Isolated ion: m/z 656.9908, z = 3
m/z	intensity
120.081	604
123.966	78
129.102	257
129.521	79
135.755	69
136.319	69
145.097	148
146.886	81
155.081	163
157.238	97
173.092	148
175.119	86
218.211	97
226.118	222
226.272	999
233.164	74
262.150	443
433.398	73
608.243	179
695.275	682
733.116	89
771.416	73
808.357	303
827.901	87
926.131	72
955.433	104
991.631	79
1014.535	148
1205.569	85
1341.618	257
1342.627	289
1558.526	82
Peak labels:
immonium F: 120.081
a2: 145.097
b2-18: 155.081
b2: 173.092
y1: 175.119
b3-18: 226.118
y2: 262.150
y5: 608.243
y6: 695.275
y7: 808.357
y15^2: 827.901
y8: 955.433
b11: 1014.535
y12: 1341.618
y12 M+1: 1342.627
Best candidate: ATAAGQKPFAAFLSC(cam)ADSR (confidence 99%)
PTMs: carbamidomethylation on C15
Monoisotopic mass: 1967.9523 Da
Mass error: -0.9 ppm
Share of listed intensity explained: 61%
Bonds covered: 9 of 18
Order not shown by the fragments: A1-T2, G5-K7, P8-A11, C15-D17

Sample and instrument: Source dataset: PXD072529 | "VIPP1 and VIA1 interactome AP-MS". Species listed for the study: Synechocystis sp. PCC 6803 and Chlamydomonas reinhardtii. The sample: extract: co-immunoprecipitation eluate, in-gel trypsin digest. Digestion protease: trypsin. The peptide ions were fragmented by HCD.